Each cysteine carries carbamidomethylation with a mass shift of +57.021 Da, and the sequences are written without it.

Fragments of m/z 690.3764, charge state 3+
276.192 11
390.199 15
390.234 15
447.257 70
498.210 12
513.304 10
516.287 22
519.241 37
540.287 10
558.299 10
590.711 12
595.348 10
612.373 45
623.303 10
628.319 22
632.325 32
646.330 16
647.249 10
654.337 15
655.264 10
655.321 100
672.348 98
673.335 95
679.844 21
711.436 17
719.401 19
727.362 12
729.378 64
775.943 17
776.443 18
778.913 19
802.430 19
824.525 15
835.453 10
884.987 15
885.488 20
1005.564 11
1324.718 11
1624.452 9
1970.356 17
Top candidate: SNVVLVVIDAEQGIIEQDK
Probability: 99%
Theoretical neutral mass: 2068.1052 Da
Error: +1.0 ppm
Intensity explained: 37%
Backbone bonds with an ion: 11 of 18
Protein match: GTPase Der (der, P64059)
Protein's organism: Staphylococcus aureus
Stretches of unproven order: S1-V3, D9-Q12, Q17-K19
Fragment matches:
m/z 729.378: y_13(2+)
m/z 612.373: b_6
m/z 519.241: y_4
m/z 632.325: y_5
m/z 679.844: y_12(2+)
m/z 885.488: y_16(2+) M+1
m/z 778.913: y_14(2+)
m/z 802.430: y_7
m/z 711.436: b_7
m/z 824.525: b_8
m/z 884.987: y_16(2+)
m/z 390.199: y_3
m/z 1324.718: b_13
m/z 595.348: b_6-17
m/z 623.303: y_11(2+)
m/z 513.304: b_5
m/z 835.453: y_15(2+)

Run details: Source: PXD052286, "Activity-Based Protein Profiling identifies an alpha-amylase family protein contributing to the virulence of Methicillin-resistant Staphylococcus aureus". The sample material stems from Staphylococcus aureus. Experimental condition: strain: USA300 JE2; material: cells; medium: tryptic soy agar with 100 mM MgCl2; time: 24 h growth; extract: streptavidin enrichment of probe-labelled proteins. The sample was digested using trypsin. Fragmentation was carried out by CID, with LTQ Orbitrap as the instrument.